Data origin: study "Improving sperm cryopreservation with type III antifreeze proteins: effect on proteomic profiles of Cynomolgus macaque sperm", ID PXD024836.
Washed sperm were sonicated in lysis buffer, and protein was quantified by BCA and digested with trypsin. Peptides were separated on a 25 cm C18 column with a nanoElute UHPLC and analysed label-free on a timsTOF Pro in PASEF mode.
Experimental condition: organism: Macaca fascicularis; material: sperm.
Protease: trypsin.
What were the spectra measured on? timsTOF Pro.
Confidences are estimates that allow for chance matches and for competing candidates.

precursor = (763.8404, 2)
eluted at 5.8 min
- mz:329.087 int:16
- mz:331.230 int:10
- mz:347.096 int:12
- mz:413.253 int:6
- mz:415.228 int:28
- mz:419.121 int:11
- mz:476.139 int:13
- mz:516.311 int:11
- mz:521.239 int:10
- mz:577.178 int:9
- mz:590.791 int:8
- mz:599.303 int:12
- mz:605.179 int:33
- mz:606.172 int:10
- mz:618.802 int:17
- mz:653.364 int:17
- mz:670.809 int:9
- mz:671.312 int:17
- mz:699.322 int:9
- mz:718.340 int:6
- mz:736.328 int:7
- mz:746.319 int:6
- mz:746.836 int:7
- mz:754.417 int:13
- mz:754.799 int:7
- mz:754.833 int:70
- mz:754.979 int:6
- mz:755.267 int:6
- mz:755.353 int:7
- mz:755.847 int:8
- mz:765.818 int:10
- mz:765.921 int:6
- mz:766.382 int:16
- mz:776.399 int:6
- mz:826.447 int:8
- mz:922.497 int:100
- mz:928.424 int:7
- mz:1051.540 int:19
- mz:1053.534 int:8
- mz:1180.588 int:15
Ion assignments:
ion	m/z
b3-H2O	329.09
y3	331.23
b3	347.10
internal-C[Carbamidomethyl]EE	419.12
b4	476.14
y5	516.31
internal-PATHN	521.24
y11^2	590.79
b5	605.18
y6	653.36
y12^2	670.81
y13^2	699.32
y7	754.42
parent-H2O^2	754.83
b7-H2O	755.27
y9	922.50
y10	1051.54
y11	1180.59
Candidate: EGC[Carbamidomethyl]EEPATHNALAK
Certainty: 0.99
Alternatives: none
Modified residues: carbamidomethylation on C3
Chemical formula: C62H99N19O24S
Theoretical neutral mass: 1525.6831 Da
Precursor mass error: -11.0 ppm
Cleavages seen: 9 of 13
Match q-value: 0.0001
Measured neutral mass: 1525.666 Da
Residues whose order the peaks leave open: P6-A7, N10-A11, L12-K14